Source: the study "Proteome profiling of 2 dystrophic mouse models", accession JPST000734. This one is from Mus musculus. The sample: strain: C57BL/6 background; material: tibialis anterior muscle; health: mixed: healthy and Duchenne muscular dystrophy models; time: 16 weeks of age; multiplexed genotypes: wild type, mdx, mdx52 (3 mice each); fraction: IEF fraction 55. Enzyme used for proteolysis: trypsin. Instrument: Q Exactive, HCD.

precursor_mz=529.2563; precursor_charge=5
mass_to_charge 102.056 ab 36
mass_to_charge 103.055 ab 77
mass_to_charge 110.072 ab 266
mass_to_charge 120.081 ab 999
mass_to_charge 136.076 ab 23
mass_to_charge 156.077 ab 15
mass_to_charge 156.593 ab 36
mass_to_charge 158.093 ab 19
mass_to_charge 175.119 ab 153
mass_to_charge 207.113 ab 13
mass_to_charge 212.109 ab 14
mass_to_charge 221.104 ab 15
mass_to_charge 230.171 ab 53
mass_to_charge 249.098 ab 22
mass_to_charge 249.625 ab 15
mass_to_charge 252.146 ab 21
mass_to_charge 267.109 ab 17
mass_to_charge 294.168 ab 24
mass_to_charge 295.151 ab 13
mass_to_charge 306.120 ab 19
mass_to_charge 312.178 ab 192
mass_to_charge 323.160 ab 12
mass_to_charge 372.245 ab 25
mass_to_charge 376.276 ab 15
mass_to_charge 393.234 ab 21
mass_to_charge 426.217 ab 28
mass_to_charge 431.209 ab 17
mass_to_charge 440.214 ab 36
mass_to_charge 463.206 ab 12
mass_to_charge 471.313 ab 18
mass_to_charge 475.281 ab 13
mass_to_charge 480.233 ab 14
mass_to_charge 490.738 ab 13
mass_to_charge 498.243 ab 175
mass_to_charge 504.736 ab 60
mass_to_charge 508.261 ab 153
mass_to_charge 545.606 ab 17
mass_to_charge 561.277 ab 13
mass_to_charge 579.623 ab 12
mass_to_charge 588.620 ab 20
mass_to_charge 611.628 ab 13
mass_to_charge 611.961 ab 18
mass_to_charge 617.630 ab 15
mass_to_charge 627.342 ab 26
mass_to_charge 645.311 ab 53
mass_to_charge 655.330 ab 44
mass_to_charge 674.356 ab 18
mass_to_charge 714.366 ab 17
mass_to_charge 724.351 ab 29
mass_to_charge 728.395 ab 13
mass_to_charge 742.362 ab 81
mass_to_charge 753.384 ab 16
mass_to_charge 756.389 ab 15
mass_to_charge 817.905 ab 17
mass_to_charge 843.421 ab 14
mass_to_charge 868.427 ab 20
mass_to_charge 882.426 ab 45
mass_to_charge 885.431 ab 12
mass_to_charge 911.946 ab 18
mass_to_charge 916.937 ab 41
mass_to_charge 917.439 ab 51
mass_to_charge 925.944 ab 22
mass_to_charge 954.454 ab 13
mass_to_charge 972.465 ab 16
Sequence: [TMT6plex]-YDFSHEILRDEESFFGEHR (near certain, 99%)
Theoretical neutral mass: 2641.2400 Da; Explained intensity: 85%; Bond coverage: 15 of 18; Order not fixed by the main ion series: L8-D10, G16-E17
Identified fragments: F immonium at 120.081; H immonium at 110.072; y2 at 312.178; y4 at 498.243; b2 at 508.261; y1 at 175.119; b4 at 742.362; b6²⁺ at 504.736; y5 at 645.311; whole tag at 230.171; b13-H2O²⁺ iso1 at 917.439; b12²⁺ at 882.426; b3 at 655.330; b13-H2O²⁺ at 916.937; E immonium at 102.056; y2²⁺ at 156.593; b5²⁺ at 440.214; b4-H2O at 724.351; y2-H2O at 294.168; Y immonium at 136.076; b13²⁺ at 925.944; internal HE-H2O at 249.098; b1 at 393.234; b12³⁺ at 588.620; y1-NH3 at 158.093; b11³⁺ at 545.606; internal HE at 267.109; b5-H2O²⁺ at 431.209; a4 at 714.366; b11²⁺ at 817.905; b10²⁺ at 753.384; b13³⁺ at 617.630; y4²⁺ at 249.625; y4-H2O at 480.233; y3-H2O²⁺ at 212.109; b7²⁺ at 561.277; y2-NH3 at 295.151; y5²⁺ at 323.160